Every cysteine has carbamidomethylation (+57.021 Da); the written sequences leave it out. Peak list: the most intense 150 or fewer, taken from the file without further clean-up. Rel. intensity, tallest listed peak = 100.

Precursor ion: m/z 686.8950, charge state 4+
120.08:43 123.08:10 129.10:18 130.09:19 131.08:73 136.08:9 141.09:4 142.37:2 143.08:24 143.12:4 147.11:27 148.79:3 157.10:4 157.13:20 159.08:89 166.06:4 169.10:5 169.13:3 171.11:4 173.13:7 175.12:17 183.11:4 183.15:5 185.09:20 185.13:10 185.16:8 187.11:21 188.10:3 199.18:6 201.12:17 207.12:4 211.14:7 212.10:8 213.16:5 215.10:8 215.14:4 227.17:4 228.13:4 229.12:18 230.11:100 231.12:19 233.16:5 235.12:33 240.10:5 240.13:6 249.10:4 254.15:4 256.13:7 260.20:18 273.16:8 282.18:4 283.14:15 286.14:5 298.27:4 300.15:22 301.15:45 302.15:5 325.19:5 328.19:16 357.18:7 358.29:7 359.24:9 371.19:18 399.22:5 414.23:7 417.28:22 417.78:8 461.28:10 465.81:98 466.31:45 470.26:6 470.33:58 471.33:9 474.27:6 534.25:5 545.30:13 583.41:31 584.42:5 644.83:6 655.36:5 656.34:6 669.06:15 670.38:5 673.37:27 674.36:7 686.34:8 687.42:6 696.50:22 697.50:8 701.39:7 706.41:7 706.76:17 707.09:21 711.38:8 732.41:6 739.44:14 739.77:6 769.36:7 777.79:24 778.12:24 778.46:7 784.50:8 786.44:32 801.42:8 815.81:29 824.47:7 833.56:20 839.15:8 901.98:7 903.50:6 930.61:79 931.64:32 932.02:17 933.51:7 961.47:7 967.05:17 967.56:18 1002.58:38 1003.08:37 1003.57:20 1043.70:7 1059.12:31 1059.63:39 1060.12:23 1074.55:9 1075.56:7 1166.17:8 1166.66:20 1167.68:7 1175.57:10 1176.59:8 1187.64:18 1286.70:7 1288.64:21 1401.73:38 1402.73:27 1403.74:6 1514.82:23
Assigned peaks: y1 (147.11) | y2 (260.20) | y4 (470.33) | y5 (583.41) | y6 (696.50) | y7 (833.56) | y7^2+ (417.28) | y8 (930.61) | y8^2+ (465.81) | y9 (1043.70) | y17^2+ (1002.58) | y18^2+ (1059.12) | y18^3+ (706.41) | y19^3+ (739.44) | y20^2+ (1166.17) | y20^3+ (777.79) | y22^3+ (839.15) | b2 (159.08) | b3 (230.11) | b4 (301.15) | b5 (414.23) | y1-H2O (129.10) | y1-NH3 (130.09) | b3-H2O (212.10) | b4-H2O (283.14) | a2 (131.08) | a4 (273.16) | internal AA (143.08) | internal AL-CO (157.13) | internal LP-CO (183.15) | internal AL (185.13) | internal VL-CO (185.16) | internal DV-CO (187.11) | internal LL-CO (199.18) | internal LD-CO (201.12) | internal PH-CO (207.12) | internal LP (211.14) | internal VL (213.16) | internal DV (215.10) | internal LL (227.17) | internal LD (229.12) | internal PH (235.12) | internal ALD (300.15) | internal LDV (328.19) | internal AALD (371.19) | internal ALDV (399.22) | internal LLPH (461.28) | Y immonium (136.08) | b3 13C (231.12) | b4 13C (302.15) | y7^2+ 13C (417.78) | y8^2+ 13C (466.31) | y4 13C (471.33) | y6 13C (697.50) | y20^3+ 13C (778.12) | y17^2+ 13C (1003.08) | y18^2+ 13C (1059.63) | y20^2+ 13C (1166.66)
Peptide call: SAAALDVLANVYRDELLPHILPLLK
Confidence: almost certain
Mods: none
Chemical formula: C127H210N32O35
Monoisotopic mass: 2743.5636 Da
Mass error: -4.6 ppm
Backbone bonds with an ion: 15 of 24
Neutral mass: 2743.551 Da
Residues whose order the peaks leave open: S1-A2, A9-L16, P22-L23

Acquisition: The biological source of the sample is Homo sapiens. Recorded for this sample: run type: fraction series; strain: HEK293; material: cells; dose: 1 mg peptide; fraction: 02. These are HCD spectra.